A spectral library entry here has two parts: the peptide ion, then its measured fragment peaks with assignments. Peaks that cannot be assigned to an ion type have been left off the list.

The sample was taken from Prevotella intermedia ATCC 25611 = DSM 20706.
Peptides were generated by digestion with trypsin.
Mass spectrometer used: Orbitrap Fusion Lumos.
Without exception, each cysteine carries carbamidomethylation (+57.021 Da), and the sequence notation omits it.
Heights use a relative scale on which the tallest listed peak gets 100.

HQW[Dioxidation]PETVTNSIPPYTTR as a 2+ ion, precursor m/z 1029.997
734.3840 (100%) = y6
266.1248 (59%) = b2
1575.8030 (59%) = y14
110.0710 (38%) = H immonium
1149.5909 (34%) = y10
249.0984 (31%) = b2-NH3
248.1143 (30%) = b2-H2O
717.3575 (29%) = y6-NH3
1777.8466 (29%) = y15-NH3+i
466.1834 (26%) = b3-H2O
175.1185 (23%) = y1
1776.8481 (22%) = y15-NH3
1793.8680 (17%) = y15
1048.5386 (15%) = y9
484.1933 (15%) = b3
1248.6503 (12%) = y11
1349.6965 (11%) = y12
637.3261 (10%) = y5
1325.6122 (9%) = b11
1558.7798 (8%) = y14-NH3
Assignment confidence: 90%

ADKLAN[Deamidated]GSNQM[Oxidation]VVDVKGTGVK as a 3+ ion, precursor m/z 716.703
129.1020 (100%) = y1-H2O
902.5319 (59%) = y9
803.4628 (53%) = y8
428.2509 (44%) = b4
1001.5999 (35%) = y10
410.2405 (32%) = b4-H2O
461.2725 (29%) = y5
688.4367 (26%) = y7
147.1126 (23%) = y1
499.2881 (22%) = b5
589.3685 (21%) = y6
860.9319 (21%) = y17^2
828.9341 (19%) = y17-CH4SO^2
825.4127 (19%) = y16^2
500.7389 (18%) = b10^2
793.4150 (18%) = y16-CH4SO^2
1084.6355 (14%) = y11-CH4SO
315.1666 (14%) = b3
1148.6367 (12%) = y11
767.8967 (11%) = y15^2
297.1559 (11%) = b3-H2O
852.4218 (9%) = y17-NH3^2
130.0861 (9%) = y1-NH3
443.2607 (9%) = y5-H2O
244.1291 (9%) = internal DK
654.6830 (9%) = y19^3
303.2035 (8%) = y3
574.2565 (8%) = b11^2
872.4145 (8%) = b9
344.7212 (8%) = y7^2
1000.4677 (7%) = b10
404.2488 (7%) = y4
917.4709 (7%) = y18^2
695.3718 (6%) = precursor-CH4SO^3
471.2928 (6%) = a5
735.9008 (6%) = y15-CH4SO^2
630.3372 (6%) = y12-NH3^2
884.5236 (6%) = y9-H2O
908.9633 (5%) = y18-NH3^2
565.2496 (5%) = b11-H2O^2
400.2535 (5%) = a4
629.8414 (5%) = y12-H2O^2
1147.5101 (5%) = b11
614.3138 (4%) = b6
451.7709 (4%) = y9^2
Assignment confidence: 99%